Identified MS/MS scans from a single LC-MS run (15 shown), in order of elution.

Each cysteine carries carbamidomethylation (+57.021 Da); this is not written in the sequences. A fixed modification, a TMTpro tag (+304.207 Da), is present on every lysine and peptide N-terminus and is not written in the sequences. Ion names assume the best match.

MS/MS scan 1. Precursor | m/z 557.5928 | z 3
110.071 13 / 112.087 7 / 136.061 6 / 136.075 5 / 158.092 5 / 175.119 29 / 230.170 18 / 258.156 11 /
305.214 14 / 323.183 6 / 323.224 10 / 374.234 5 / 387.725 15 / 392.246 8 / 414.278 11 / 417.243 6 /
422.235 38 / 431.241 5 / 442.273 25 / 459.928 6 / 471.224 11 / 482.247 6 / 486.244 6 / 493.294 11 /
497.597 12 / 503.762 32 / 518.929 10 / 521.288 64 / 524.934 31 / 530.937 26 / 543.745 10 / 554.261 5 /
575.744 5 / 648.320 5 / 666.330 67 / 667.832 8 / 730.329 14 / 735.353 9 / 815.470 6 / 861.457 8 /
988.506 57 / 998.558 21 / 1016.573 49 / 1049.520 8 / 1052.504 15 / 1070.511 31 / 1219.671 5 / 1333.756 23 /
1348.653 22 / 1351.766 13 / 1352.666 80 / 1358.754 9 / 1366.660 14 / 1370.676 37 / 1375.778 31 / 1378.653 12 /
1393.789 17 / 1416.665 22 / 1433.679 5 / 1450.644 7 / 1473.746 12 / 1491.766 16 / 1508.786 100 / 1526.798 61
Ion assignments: 175.119: y1 +R | 730.329: y6 | 575.744: y9²⁺ +PRS(ph) | 392.246: b1 +S | 521.288: b2 +E | 387.725: b4²⁺ +PR | 471.224: b5²⁺ +S(ph) | 158.092: y1-NH3 | 258.156: y2-CH4SO | 482.247: y4-CH4SO | 666.330: y6-CH4SO | 1052.504: y9-H3PO4 | 543.745: y9-CH4SO²⁺ | 422.235: b5-H3PO4²⁺ | 554.261: b7-H2O²⁺ | 493.294: a2 | 524.934: parent-H3PO4³⁺ | 110.071: Imm-H | 112.087: Imm-R-NH3 | 305.214: whole tag
Leading candidate: SEPRS(ph)PSHSM(ox)R [0.99]
Theoretical neutral mass: 1669.7568 Da; Explained intensity: 30%; Cleavages seen: 5 of 10; Neutral mass: 1669.757 Da

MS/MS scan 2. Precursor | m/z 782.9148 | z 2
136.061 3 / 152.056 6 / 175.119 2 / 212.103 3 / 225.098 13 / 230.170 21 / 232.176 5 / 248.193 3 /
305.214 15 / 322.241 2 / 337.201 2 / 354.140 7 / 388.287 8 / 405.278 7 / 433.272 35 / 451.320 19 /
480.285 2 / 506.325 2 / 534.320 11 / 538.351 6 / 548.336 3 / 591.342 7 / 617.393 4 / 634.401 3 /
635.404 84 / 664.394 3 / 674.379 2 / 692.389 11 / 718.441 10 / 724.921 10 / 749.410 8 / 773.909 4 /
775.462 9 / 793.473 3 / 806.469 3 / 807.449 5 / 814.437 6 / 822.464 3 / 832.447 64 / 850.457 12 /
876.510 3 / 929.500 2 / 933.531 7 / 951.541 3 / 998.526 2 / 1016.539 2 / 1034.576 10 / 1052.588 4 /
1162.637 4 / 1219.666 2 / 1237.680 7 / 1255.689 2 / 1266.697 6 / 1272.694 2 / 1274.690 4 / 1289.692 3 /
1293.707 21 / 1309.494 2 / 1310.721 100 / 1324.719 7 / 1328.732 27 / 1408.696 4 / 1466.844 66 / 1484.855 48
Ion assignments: 451.320: y1 +K | 538.351: y2 +S | 635.404: y3 +P | 433.272: b1 +Q | 534.320: b2 +T | 591.342: b3 +G | 692.389: b4 +T | 749.410: b5 +G | 617.393: y3-H2O | 718.441: y4-H3PO4 | 775.462: y5-H3PO4 | 876.510: y6-H3PO4 | 933.531: y7-H3PO4 | 1034.576: y8-H3PO4 | 674.379: b4-H2O | 832.447: b6-H3PO4 | 929.500: b7-H3PO4 | 1016.539: b8-H3PO4 | 405.278: a1 | 506.325: a2 | 664.394: a4 | 773.909: parent-H2O²⁺ | 305.214: whole tag
Leading candidate: QTGTGT(ph)PSK [0.99]
Theoretical neutral mass: 1563.8155 Da; Explained intensity: 43%; Cleavages seen: 8 of 8; Neutral mass: 1563.815 Da

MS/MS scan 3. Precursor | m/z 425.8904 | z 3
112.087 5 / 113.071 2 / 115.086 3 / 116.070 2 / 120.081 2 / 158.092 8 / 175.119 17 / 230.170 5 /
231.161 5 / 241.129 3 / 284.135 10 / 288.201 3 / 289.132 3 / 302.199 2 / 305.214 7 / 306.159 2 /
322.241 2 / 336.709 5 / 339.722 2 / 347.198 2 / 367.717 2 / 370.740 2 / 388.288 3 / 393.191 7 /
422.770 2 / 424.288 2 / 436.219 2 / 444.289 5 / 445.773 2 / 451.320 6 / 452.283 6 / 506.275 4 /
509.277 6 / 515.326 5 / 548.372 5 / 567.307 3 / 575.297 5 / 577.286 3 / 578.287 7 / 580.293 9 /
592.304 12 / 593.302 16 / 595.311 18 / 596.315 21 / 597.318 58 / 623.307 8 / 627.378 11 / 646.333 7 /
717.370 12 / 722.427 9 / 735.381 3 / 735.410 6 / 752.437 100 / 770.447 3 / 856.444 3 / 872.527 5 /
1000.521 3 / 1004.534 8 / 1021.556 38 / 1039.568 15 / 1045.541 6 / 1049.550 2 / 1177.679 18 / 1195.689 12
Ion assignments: 175.119: y1 +R | 306.159: y2 +M | 393.191: y3 +S | 506.275: y4 +L | 231.161: b1²⁺ +R | 302.199: b3²⁺ +AA | 158.092: y1-NH3 | 289.132: y2-NH3 | 575.297: y5-H3PO4 | 646.333: y6-H3PO4 | 717.370: y7-H3PO4 | 515.326: b2-NH3 | 336.709: b4-H3PO4²⁺ | 872.527: b6-H3PO4 | 112.087: Imm-R-NH3 | 305.214: whole tag
Leading candidate: RAAS(ph)LSMR [0.99]
Theoretical neutral mass: 1274.6491 Da; Explained intensity: 17%; Cleavages seen: 6 of 7; Neutral mass: 1274.649 Da

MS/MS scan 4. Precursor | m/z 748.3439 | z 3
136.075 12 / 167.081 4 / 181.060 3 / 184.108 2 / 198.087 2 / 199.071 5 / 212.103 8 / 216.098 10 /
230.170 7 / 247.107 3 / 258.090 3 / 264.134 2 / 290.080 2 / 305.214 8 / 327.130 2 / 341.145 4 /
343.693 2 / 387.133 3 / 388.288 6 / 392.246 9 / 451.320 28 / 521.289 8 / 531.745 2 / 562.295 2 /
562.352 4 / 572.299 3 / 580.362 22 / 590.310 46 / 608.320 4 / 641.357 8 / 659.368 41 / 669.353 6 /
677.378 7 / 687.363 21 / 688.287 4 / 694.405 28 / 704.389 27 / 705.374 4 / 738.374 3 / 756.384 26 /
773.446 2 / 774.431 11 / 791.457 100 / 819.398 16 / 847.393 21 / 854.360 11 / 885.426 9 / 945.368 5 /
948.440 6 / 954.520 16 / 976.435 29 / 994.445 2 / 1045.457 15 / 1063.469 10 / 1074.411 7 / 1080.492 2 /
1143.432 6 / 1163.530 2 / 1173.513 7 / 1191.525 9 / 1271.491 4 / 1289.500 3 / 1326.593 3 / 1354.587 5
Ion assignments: 451.320: y1 +K | 580.362: y2 +E | 694.405: y3 +N | 791.457: y4 +P | 954.520: y5 +Y | 392.246: b1 +S | 521.289: b2 +E | 688.287: b3 +S(ph) | 945.368: b5 +PC | 1074.411: b6 +E | 1289.500: b8 +SQ | 562.352: y2-H2O | 677.378: y3-NH3 | 773.446: y4-H2O | 774.431: y4-NH3 | 590.310: b3-H3PO4 | 687.363: b4-H3PO4 | 847.393: b5-H3PO4 | 976.435: b6-H3PO4 | 1063.469: b7-H3PO4 | 1143.432: b7-H2O | 1191.525: b8-H3PO4 | 1271.491: b8-H2O | 1354.587: b9-H3PO4 | 184.108: PN-CO internal | 198.087: SQ-H2O internal | 212.103: PN internal | 216.098: SQ internal | 258.090: PC internal | 290.080: CE internal | 341.145: PNE internal | 387.133: PCE internal | 136.075: Imm-Y | 305.214: whole tag
Leading candidate: SES(ph)PCESQYPNEK [0.99]
Theoretical neutral mass: 2242.0110 Da; Explained intensity: 66%; Cleavages seen: 10 of 12; Neutral mass: 2242.010 Da

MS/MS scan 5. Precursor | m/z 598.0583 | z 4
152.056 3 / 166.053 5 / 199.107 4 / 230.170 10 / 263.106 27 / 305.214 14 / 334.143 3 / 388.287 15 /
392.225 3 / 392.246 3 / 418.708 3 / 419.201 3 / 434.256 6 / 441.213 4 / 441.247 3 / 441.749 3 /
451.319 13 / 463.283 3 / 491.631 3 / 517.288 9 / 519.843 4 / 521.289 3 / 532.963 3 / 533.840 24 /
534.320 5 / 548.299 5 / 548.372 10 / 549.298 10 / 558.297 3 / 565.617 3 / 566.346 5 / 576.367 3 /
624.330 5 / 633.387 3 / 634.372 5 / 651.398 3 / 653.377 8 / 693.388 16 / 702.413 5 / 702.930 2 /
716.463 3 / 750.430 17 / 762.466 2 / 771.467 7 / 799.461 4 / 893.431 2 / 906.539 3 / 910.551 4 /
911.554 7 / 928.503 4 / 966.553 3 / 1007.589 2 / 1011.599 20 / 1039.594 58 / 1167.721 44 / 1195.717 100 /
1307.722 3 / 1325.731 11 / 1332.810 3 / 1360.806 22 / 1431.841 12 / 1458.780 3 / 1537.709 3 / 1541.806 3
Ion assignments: 451.319: y1 +K | 566.346: y2 +D | 653.377: y3 +S | 750.430: y4 +P | 392.246: b1 +S | 624.330: b3-H3PO4 | 893.431: b6-H3PO4 | 1325.731: b7-H3PO4 | 1541.806: b9-H3PO4 | 305.214: whole tag
Leading candidate: SYS(ph)PDGKESPSDK [0.90]
Theoretical neutral mass: 2388.2032 Da; Explained intensity: 14%; Cleavages seen: 5 of 12; Neutral mass: 2388.204 Da

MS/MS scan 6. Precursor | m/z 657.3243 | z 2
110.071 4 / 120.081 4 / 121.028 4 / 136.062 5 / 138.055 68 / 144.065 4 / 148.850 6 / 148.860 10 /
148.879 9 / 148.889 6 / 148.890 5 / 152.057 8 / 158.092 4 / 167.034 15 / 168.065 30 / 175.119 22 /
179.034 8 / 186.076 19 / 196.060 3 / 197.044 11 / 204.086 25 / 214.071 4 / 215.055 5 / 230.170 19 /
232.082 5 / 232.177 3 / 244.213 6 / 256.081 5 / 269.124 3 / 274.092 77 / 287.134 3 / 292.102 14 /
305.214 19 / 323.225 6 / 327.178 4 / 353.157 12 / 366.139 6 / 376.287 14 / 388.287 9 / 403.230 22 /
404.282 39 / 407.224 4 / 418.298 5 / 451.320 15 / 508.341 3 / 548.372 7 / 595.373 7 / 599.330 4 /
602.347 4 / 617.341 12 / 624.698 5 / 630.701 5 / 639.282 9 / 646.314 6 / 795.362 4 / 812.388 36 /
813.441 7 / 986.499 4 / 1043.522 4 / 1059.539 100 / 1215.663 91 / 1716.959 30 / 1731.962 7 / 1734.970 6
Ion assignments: 175.119: y1 +R | 403.230: y3 +VE | 646.314: y6 +AGD | 404.282: b1 +V | 158.092: y1-NH3 | 287.134: y2-NH3 | 812.388: y8-H3PO4 | 813.441: b6-H3PO4 | 376.287: a1 | 305.214: whole tag
Leading candidate: VPS(ph)AGDVER [0.98]
Theoretical neutral mass: 1312.6349 Da; Explained intensity: 19%; Cleavages seen: 4 of 8; Neutral mass: 1312.634 Da

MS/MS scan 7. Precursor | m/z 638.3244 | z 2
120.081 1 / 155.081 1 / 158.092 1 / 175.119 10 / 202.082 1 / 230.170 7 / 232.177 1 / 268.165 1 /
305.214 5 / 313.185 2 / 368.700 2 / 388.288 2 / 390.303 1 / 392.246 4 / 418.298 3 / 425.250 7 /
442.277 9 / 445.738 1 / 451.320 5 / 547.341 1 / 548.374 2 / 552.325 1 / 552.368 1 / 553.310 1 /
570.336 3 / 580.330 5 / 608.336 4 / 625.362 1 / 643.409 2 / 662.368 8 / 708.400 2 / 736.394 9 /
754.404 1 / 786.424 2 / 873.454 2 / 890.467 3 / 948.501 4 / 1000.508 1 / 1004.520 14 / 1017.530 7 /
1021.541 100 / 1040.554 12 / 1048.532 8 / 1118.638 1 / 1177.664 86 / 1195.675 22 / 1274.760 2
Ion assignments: 175.119: y1 +R | 442.277: y4 +PGL | 570.336: y5 +Q | 392.246: b1 +S | 158.092: y1-NH3 | 425.250: y4-NH3 | 553.310: y5-NH3 | 786.424: y7-H3PO4 | 608.336: b3-H3PO4 | 736.394: b4-H3PO4 | 890.467: b6-H3PO4 | 120.081: Imm-F | 305.214: whole tag
Leading candidate: SFS(ph)QPGLR [0.90]
Theoretical neutral mass: 1274.6345 Da; Explained intensity: 16%; Cleavages seen: 4 of 7; Neutral mass: 1274.634 Da

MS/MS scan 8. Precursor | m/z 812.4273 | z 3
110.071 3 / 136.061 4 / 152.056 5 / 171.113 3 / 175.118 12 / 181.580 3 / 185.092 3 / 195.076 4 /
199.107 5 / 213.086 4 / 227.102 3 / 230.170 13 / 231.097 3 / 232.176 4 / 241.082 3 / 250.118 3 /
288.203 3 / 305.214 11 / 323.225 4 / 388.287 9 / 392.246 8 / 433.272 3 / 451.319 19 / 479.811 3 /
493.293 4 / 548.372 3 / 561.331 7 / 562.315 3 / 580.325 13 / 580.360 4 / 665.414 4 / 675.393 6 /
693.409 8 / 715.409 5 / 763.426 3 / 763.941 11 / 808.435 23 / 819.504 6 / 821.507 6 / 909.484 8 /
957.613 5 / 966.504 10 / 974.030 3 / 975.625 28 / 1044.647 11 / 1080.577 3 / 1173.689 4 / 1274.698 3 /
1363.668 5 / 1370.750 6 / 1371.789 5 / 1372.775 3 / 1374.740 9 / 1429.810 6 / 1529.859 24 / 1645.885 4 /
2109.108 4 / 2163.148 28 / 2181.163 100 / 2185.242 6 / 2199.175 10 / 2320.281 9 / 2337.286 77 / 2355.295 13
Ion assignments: 175.118: y1 +R | 975.625: y6 | 392.246: b1 +S | 493.293: b2 +T | 580.325: b3 +S | 693.409: b4 +I | 808.435: b5 +D | 909.484: b6 +T | 966.504: b7 +G | 957.613: y6-H2O | 1044.647: y7-H3PO4 | 1173.689: y8-H3PO4 | 1371.789: y10-H3PO4 | 1529.859: y12-H3PO4 | 562.315: b3-H2O | 675.393: b4-H2O | 665.414: a4 | 305.214: whole tag
Leading candidate: STSIDTGPTES(ph)PASLKR [0.95]
Theoretical neutral mass: 2434.2602 Da; Explained intensity: 30%; Cleavages seen: 9 of 16; Neutral mass: 2434.260 Da

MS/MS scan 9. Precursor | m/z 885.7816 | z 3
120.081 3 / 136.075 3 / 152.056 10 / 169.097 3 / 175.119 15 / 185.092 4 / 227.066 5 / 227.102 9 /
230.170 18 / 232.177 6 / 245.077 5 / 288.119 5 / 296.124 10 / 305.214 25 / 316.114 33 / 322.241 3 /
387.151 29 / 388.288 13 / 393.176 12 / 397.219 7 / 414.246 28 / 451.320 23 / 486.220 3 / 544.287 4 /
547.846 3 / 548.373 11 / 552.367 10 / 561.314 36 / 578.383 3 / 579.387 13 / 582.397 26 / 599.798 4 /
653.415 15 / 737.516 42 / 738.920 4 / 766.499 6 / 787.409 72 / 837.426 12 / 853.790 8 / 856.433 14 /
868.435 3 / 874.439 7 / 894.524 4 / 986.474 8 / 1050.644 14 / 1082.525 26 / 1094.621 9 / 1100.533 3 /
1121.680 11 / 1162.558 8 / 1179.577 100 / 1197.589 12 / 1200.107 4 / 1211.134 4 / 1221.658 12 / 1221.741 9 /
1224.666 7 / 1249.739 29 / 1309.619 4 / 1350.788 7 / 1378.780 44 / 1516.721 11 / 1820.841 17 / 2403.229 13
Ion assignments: 175.119: y1 +R | 414.246: y4 +PAA | 561.314: y5 +F | 787.409: y7 +PE | 737.516: b1 +K | 1050.644: b4 +PSE | 1121.680: b5 +A | 1249.739: b6 +Q | 1378.780: b7 +E | 397.219: y4-NH3 | 544.287: y5-NH3 | 856.433: y8-H3PO4 | 1082.525: y10-H3PO4 | 1179.577: y11-H3PO4 | 1820.841: y17-H3PO4 | 1221.741: a6 | 1350.788: a7 | 169.097: PA internal | 185.092: PS internal | 227.102: EP internal | 288.119: SEA internal | 120.081: Imm-F | 305.214: whole tag
Leading candidate: KPSEAQEPPES(ph)PEFPAAR [0.99]
Theoretical neutral mass: 2654.3238 Da; Explained intensity: 57%; Cleavages seen: 9 of 17; Neutral mass: 2654.323 Da

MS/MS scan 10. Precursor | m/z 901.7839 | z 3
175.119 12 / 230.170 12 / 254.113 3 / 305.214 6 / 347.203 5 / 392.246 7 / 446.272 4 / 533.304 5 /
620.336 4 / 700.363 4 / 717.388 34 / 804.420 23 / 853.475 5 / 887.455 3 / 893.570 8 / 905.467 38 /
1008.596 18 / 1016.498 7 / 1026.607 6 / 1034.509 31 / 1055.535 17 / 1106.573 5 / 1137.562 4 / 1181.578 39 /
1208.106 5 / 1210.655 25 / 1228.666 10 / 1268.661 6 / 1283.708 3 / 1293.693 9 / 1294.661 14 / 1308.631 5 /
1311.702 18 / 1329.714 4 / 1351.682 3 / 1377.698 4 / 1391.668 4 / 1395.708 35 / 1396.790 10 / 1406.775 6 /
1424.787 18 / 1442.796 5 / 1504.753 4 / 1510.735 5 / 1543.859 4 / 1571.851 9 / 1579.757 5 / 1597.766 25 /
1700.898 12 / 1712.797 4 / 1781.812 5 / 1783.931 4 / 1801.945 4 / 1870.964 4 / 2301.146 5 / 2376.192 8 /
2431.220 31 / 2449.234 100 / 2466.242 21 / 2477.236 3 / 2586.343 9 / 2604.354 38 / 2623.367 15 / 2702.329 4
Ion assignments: 175.119: y1 +R | 347.203: y3 +AT | 446.272: y4 +V | 533.304: y5 +S | 620.336: y6 +S | 717.388: y7 +P | 804.420: y8 +S | 905.467: y9 +T | 1034.509: y10 +E | 1181.578: y11 +F | 1294.661: y12 +L | 1395.708: y13 +T | 1510.735: y14 +D | 1597.766: y15 +S | 1712.797: y16 +D | 392.246: b1 +S | 1106.573: b4 +KS(ph)D | 1308.631: b6 +SD | 700.363: y7-NH3 | 887.455: y9-H2O | 1016.498: y10-H2O | 1377.698: y13-H2O | 1579.757: y15-H2O | 1781.812: y17-H3PO4 | 893.570: b3-H3PO4 | 1008.596: b4-H3PO4 | 1210.655: b6-H3PO4 | 1311.702: b7-H3PO4 | 1391.668: b7-H2O | 1424.787: b8-H3PO4 | 1504.753: b8-H2O | 1571.851: b9-H3PO4 | 1700.898: b10-H3PO4 | 1801.945: b11-H3PO4 | 305.214: whole tag
Leading candidate: SKS(ph)DSDTLFETSPSSVATR [0.90]; or SKSDS(ph)DTLFETSPSSVATR [0.05]
Theoretical neutral mass: 2702.3297 Da; Explained intensity: 56%; Cleavages seen: 16 of 18; Neutral mass: 2702.330 Da

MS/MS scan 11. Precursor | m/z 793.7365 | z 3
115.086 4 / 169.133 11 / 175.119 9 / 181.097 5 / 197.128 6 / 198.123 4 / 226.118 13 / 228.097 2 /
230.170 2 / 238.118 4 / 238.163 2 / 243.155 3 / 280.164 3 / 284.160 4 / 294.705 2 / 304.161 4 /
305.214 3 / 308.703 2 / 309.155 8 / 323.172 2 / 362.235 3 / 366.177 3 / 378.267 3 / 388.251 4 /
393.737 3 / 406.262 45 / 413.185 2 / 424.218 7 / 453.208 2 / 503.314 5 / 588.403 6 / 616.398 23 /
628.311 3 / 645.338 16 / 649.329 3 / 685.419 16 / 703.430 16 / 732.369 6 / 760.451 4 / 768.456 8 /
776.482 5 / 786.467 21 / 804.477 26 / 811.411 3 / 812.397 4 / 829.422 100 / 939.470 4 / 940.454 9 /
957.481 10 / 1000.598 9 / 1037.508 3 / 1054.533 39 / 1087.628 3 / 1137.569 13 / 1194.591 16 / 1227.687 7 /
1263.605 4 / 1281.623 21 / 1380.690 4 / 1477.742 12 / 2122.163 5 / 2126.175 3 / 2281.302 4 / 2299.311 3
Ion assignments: 175.119: y1 +R | 304.161: y2 +E | 645.338: y5 +PMI | 323.172: y5²⁺ | 732.369: y6 +S | 829.422: y7 +P | 957.481: y8 +Q | 1054.533: y9 +P | 406.262: b1 +T | 503.314: b2 +P | 616.398: b3 +I | 703.430: b4 +S | 804.477: b5 +T | 1000.598: b7 +PV | 1087.628: b8 +S | 628.311: y5-NH3 | 811.411: y7-H2O | 812.397: y7-NH3 | 939.470: y8-H2O | 940.454: y8-NH3 | 1037.508: y9-NH3 | 1137.569: y10-H3PO4 | 1194.591: y11-H3PO4 | 1281.623: y12-H3PO4 | 1380.690: y13-H3PO4 | 1477.742: y14-H3PO4 | 685.419: b4-H2O | 786.467: b5-H2O | 1227.687: b10-H3PO4 | 378.267: a1 | 588.403: a3 | 776.482: a5 | 169.133: PV-CO internal | 197.128: PV internal | 198.123: PQ-CO internal | 226.118: PQ internal | 284.160: PVS internal | 413.185: PSPM internal | 305.214: whole tag
Leading candidate: TPISTPVSGT(ph)PQPSPMIER [0.99]
Theoretical neutral mass: 2378.1878 Da; Explained intensity: 84%; Cleavages seen: 14 of 18; Neutral mass: 2378.188 Da

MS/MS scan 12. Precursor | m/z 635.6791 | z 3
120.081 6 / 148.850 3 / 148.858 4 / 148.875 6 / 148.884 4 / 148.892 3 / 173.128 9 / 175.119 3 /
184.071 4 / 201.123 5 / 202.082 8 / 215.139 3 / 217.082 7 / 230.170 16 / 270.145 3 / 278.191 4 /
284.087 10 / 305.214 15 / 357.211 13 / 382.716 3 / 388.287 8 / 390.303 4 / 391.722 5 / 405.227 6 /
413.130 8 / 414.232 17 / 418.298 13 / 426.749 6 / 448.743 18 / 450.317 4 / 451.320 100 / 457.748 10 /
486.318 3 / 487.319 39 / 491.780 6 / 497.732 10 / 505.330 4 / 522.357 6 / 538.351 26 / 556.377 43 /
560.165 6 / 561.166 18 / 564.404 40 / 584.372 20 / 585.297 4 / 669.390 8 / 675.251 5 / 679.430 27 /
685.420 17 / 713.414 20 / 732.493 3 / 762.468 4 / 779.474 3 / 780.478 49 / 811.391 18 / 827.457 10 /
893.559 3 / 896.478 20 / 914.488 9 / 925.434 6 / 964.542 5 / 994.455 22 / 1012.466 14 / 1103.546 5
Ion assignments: 451.320: y1 +K | 564.404: y2 +L | 679.430: y3 +D | 780.478: y4 +T | 893.559: y5 +I | 418.298: b1 +L | 585.297: b2 +S(ph) | 811.391: b4 +PE | 925.434: b5 +N | 1012.466: b6 +S | 762.468: y4-H2O | 487.319: b2-H3PO4 | 584.372: b3-H3PO4 | 713.414: b4-H3PO4 | 827.457: b5-H3PO4 | 914.488: b6-H3PO4 | 994.455: b6-H2O | 390.303: a1 | 173.128: SI-CO internal | 184.071: NS-H2O internal | 201.123: SI internal | 202.082: NS internal | 215.139: IT internal | 217.082: TD internal | 305.214: whole tag
Leading candidate: LS(ph)PENSITDLK [0.99]
Theoretical neutral mass: 1904.0153 Da; Explained intensity: 56%; Cleavages seen: 9 of 10; Neutral mass: 1904.015 Da

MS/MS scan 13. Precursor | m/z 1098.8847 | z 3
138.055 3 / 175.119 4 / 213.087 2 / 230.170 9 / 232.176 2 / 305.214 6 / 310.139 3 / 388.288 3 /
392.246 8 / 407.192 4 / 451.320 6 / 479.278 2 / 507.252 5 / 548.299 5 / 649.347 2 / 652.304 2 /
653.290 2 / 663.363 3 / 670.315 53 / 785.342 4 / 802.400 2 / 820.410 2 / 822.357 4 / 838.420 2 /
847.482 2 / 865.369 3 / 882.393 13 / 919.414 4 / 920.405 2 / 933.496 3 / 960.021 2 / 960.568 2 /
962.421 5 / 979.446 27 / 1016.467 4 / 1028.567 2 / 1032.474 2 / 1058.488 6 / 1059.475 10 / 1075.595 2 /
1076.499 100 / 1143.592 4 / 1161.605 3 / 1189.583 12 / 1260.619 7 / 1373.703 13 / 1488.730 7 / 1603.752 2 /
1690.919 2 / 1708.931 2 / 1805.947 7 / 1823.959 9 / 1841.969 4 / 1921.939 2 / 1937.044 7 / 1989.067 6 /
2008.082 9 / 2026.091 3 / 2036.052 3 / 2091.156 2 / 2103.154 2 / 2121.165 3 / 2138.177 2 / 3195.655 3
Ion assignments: 175.119: y1 +R | 507.252: y5 | 670.315: y6 +Y | 785.342: y7 +D | 882.393: y8 +P | 979.446: y9 +P | 1076.499: y10 +P | 1189.583: y11 +L | 1260.619: y12 +A | 1373.703: y13 +L | 1488.730: y14 +D | 1603.752: y15 +D | 2036.052: y16 +K | 392.246: b1 +S | 479.278: b2 +S | 1921.939: b12 | 652.304: y6-H2O | 653.290: y6-NH3 | 865.369: y8-NH3 | 962.421: y9-NH3 | 1058.488: y10-H2O | 1059.475: y10-NH3 | 548.299: b3-H3PO4 | 649.347: b4-H3PO4 | 820.410: b6-H3PO4 | 933.496: b7-H3PO4 | 1161.605: b9-H3PO4 | 1708.931: b11-H3PO4 | 1823.959: b12-H3PO4 | 1937.044: b13-H3PO4 | 2008.082: b14-H3PO4 | 2121.165: b15-H3PO4 | 213.087: PD internal | 310.139: PPD internal | 407.192: PPPD internal | 663.363: DKD internal | 305.214: whole tag
Leading candidate: SSS(ph)TGNLLDKDDLALPPPDYGTSSR [0.85]; or SSST(ph)GNLLDKDDLALPPPDYGTSSR [0.15]
Theoretical neutral mass: 3293.6314 Da; Explained intensity: 80%; Cleavages seen: 15 of 24; Neutral mass: 3293.632 Da

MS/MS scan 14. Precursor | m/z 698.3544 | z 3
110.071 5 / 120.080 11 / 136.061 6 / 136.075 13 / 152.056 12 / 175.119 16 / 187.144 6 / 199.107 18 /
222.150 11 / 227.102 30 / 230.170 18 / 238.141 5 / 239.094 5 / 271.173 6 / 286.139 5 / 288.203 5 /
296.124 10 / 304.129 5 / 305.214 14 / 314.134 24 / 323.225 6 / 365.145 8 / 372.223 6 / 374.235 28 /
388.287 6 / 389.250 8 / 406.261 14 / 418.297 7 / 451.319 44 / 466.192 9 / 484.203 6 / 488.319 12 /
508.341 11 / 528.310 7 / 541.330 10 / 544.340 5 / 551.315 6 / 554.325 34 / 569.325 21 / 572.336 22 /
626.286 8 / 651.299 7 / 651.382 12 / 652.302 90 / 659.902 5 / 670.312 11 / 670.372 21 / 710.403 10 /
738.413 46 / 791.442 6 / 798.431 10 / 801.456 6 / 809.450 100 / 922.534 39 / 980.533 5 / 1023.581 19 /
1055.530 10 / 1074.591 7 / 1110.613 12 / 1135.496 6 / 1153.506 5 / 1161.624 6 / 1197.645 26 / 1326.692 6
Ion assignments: 175.119: y1 +R | 288.203: y2 +L | 389.250: y3 +T | 488.319: y4 +V | 651.382: y5 +Y | 738.413: y6 +S | 809.450: y7 +A | 922.534: y8 +I | 1023.581: y9 +T | 1110.613: y10 +S | 1197.645: y11 +S | 1326.692: y12 +E | 670.312: b3 +S(ph)PT | 271.173: y2-NH3 | 372.223: y3-NH3 | 791.442: y7-H2O | 572.336: b3-H3PO4 | 652.302: b3-H2O | 798.431: b5-H3PO4 | 1153.506: b8-H2O | 199.107: PT internal | 227.102: PE internal | 296.124: PES-H2O internal | 314.134: PES internal | 136.075: Imm-Y | 305.214: whole tag
Leading candidate: S(ph)PTPESSTIASYVTLR [0.99]
Theoretical neutral mass: 2092.0414 Da; Explained intensity: 59%; Cleavages seen: 13 of 15; Neutral mass: 2092.041 Da

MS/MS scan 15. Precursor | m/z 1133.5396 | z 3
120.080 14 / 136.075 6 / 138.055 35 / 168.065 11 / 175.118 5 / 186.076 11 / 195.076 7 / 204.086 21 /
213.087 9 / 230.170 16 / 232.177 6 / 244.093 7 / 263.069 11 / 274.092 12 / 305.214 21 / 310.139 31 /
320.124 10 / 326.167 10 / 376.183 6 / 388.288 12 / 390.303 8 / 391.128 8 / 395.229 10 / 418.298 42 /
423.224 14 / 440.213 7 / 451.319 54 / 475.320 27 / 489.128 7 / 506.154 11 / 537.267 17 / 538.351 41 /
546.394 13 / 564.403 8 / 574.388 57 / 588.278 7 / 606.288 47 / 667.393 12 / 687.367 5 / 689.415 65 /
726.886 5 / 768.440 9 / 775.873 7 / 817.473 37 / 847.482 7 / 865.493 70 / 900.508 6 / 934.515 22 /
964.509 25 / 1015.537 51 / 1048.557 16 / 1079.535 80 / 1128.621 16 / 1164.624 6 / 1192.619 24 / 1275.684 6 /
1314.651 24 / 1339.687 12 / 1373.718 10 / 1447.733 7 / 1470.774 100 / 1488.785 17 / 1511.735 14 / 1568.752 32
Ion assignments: 451.319: y1 +K | 538.351: y2 +S | 667.393: y3 +E | 768.440: y4 +T | 865.493: y5 +P | 1568.752: y11 | 418.298: b1 +L | 475.320: b2 +G | 574.388: b3 +V | 689.415: b4 +D | 817.473: b5 +Q | 964.509: b6 +M(ox) | 1079.535: b7 +D | 1192.619: b8 +L | 1339.687: b9 +F | 1511.735: b11 +GD | 847.482: y5-H2O | 934.515: y6-H3PO4 | 1048.557: y7-H3PO4 | 1373.718: y10-H3PO4 | 687.367: y10-H3PO4²⁺ | 1470.774: y11-H3PO4 | 775.873: y11-H2O²⁺ | 900.508: b6-CH4SO | 1015.537: b7-CH4SO | 1128.621: b8-CH4SO | 1275.684: b9-CH4SO | 1447.733: b11-CH4SO | 390.303: a1 | 546.394: a3 | 1164.624: a8 | 213.087: PD internal | 244.093: DQ internal | 263.069: M(ox)D internal | 310.139: PPD internal | 320.124: FGD internal | 391.128: DQM(ox) internal | 423.224: PPDL internal | 440.213: PDLN internal | 506.154: DQM(ox)D internal | 537.267: PPDLN internal | 120.080: Imm-F | 305.214: whole tag
Leading candidate: LGVDQM(ox)DLFGDMSTPPDLNS(ph)PTESK [0.99]
Theoretical neutral mass: 3397.5956 Da; Explained intensity: 79%; Cleavages seen: 16 of 24; Neutral mass: 3397.597 Da

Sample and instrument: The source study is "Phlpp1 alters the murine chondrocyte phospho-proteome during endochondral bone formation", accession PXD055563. In terms of species, the sample is from Mus musculus. The sample: material: chondrocytes; extract: phosphopeptide enriched (Fe-NTA); fraction: 08. The digest was prepared with trypsin. Run on Orbitrap Fusion Lumos.